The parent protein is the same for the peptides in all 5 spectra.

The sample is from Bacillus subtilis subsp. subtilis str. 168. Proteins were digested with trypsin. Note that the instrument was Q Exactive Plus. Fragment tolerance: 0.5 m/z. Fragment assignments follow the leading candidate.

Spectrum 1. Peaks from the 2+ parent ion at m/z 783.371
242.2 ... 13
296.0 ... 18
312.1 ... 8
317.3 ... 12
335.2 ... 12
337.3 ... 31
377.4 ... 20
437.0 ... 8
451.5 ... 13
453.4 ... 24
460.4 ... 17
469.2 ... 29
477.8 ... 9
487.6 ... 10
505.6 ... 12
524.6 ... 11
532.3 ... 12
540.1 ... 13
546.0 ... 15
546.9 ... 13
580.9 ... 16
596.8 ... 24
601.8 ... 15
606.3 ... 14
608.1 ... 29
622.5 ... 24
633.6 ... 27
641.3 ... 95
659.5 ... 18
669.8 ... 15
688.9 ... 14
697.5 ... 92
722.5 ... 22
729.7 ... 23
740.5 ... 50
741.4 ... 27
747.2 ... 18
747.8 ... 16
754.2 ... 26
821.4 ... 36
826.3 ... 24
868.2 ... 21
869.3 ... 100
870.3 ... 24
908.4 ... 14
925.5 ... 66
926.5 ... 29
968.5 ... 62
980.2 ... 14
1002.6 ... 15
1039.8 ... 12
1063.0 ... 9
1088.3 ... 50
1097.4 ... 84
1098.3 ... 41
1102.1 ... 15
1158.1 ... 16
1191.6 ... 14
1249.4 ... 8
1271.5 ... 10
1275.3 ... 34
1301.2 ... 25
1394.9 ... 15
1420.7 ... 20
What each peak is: 641.3 -> y6 | 740.5 -> y7 +V | 869.3 -> y8 +E | 968.5 -> y9 +V | 1097.4 -> y10 +E | 469.2 -> b5 | 697.5 -> b7 +EV | 826.3 -> b8 +E | 925.5 -> b9 +V | 1088.3 -> b10 +Y | 908.4 -> b9-NH3 | 741.4 -> y7 13C | 870.3 -> y8 13C | 926.5 -> b9 13C | 1098.3 -> y10 13C
Matches:
1. GNPTVEVEVYTETGA	99%

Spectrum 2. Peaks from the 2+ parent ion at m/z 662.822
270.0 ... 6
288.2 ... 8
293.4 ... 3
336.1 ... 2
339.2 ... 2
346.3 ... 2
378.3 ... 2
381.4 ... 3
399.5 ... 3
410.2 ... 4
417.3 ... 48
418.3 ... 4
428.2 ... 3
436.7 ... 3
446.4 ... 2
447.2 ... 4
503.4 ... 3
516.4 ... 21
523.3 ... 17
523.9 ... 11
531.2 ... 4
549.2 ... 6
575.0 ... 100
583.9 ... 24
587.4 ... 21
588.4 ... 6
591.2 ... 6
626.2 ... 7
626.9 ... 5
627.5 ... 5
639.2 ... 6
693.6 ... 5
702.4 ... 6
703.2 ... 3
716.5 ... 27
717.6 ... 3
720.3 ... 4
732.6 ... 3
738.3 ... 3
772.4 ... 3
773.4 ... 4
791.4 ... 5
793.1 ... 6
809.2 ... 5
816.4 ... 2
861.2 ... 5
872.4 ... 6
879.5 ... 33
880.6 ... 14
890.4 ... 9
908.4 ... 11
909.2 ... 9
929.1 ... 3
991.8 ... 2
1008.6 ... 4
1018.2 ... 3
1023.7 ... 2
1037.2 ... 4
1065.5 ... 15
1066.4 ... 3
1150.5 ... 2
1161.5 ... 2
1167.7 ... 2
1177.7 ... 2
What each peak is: 288.2 -> y2 +LR | 417.3 -> y3 +E | 516.4 -> y4 +V | 587.4 -> y5 +A | 716.5 -> y6 +E | 879.5 -> y7 +Y | 1008.6 -> y8 +E | 1065.5 -> y9 +G | 583.9 -> y10^2 +T | 738.3 -> b7 | 908.4 -> b9 +AV | 1150.5 -> b11 +EL | 575.0 -> y10-H2O^2 | 428.2 -> b5-H2O | 591.2 -> b6-H2O | 720.3 -> b7-H2O | 791.4 -> b8-H2O | 890.4 -> b9-H2O | 588.4 -> y5 13C | 717.6 -> y6 13C | 880.6 -> y7 13C | 1066.4 -> y9 13C
Matches:
1. ASTGEYEAVELR	99%

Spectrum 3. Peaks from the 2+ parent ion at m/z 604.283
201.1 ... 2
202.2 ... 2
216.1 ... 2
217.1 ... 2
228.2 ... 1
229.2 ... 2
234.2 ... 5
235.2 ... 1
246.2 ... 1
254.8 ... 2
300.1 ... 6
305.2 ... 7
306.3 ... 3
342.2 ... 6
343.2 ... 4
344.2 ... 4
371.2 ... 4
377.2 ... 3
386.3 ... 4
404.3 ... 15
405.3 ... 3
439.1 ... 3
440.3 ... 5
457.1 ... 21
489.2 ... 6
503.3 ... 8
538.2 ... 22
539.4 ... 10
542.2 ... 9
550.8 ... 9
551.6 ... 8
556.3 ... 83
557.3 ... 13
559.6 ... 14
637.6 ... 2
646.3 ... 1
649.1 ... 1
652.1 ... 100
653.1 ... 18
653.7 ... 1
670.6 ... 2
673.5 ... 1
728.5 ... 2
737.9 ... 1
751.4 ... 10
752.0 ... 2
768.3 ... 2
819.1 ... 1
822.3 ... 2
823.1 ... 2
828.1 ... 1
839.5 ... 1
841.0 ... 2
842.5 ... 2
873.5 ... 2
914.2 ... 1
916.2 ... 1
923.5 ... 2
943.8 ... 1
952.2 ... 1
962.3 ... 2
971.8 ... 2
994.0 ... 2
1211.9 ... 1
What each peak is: 652.1 -> y7 | 751.4 -> y8 +V | 822.3 -> y9 +A | 386.3 -> b4 | 457.1 -> b5 +A | 556.3 -> b6 +V | 439.1 -> b5-H2O | 440.3 -> b5-NH3 | 538.2 -> b6-H2O | 539.4 -> b6-H2O 13C | 557.3 -> b6 13C | 653.1 -> y7 13C
Matches:
1. GLNTAVGDEGGFA	99%

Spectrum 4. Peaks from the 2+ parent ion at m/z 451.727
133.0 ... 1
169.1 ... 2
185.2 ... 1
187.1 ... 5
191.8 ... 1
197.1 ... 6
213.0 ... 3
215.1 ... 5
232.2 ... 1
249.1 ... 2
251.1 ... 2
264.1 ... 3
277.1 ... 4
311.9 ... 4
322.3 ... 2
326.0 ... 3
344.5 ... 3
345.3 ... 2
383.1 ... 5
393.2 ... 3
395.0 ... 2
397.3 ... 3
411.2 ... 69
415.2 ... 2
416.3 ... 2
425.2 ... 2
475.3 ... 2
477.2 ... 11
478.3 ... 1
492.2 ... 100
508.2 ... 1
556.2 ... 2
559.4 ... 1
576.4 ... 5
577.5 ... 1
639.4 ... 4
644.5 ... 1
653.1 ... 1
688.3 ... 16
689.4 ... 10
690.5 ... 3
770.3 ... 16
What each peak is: 264.1 -> y2 +MN | 395.0 -> y3 +M | 492.2 -> y4 +P | 688.3 -> y6 +PV | 215.1 -> b2 +TL | 411.2 -> b4 +PV | 639.4 -> b6 +PM | 770.3 -> b7 +M | 197.1 -> b2-H2O | 393.2 -> b4-H2O | 187.1 -> a2
Matches:
1. TLPVPMMN	99%

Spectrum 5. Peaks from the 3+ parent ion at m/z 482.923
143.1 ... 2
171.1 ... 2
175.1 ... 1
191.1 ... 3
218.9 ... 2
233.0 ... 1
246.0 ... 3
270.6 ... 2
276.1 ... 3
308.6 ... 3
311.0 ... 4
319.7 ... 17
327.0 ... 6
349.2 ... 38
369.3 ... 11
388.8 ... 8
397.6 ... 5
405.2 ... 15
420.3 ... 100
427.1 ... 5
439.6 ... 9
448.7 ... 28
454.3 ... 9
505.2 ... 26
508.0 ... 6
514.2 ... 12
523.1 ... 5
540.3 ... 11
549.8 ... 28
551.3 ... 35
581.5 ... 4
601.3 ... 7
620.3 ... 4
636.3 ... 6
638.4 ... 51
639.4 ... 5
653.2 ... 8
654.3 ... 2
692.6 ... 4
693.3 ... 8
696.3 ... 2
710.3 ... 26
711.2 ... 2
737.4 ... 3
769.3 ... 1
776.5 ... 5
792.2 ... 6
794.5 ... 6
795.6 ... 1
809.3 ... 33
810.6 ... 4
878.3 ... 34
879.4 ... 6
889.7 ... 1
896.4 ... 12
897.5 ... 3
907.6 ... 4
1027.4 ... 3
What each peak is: 246.0 -> y2 +AR | 349.2 -> y3 +C | 420.3 -> y4 +A | 551.3 -> y5 +M | 276.1 -> y5^2 | 638.4 -> y6 +S | 319.7 -> y6^2 | 737.4 -> y7 +V | 369.3 -> y7^2 | 794.5 -> y8 +G | 397.6 -> y8^2 | 907.6 -> y9 +L | 454.3 -> y9^2 | 171.1 -> b2 +LG | 427.1 -> b5 +ANA | 540.3 -> b6 +I | 653.2 -> b7 +L | 710.3 -> b8 +G | 809.3 -> b9 +V | 405.2 -> b9^2 | 896.4 -> b10 +S | 448.7 -> b10^2 | 1027.4 -> b11 +M | 514.2 -> b11^2 | 549.8 -> b12^2 +A | 601.3 -> b13^2 +C | 620.3 -> y6-H2O | 439.6 -> b10-H2O^2 | 505.2 -> b11-H2O^2 | 639.4 -> y6 13C | 654.3 -> b7 13C | 711.2 -> b8 13C | 795.6 -> y8 13C | 897.5 -> b10 13C
Matches:
1. LGANAILGVSMACAR	99%

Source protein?
Enolase (eno, P37869).

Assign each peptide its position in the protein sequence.
GNPTVEVEVYTETGA (17-31), ASTGEYEAVELR (41-52), LGANAILGVSMACAR (106-120), TLPVPMMN (141-148), GLNTAVGDEGGFA (197-209).

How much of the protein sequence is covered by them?
15% of the sequence (63 out of 430 residues).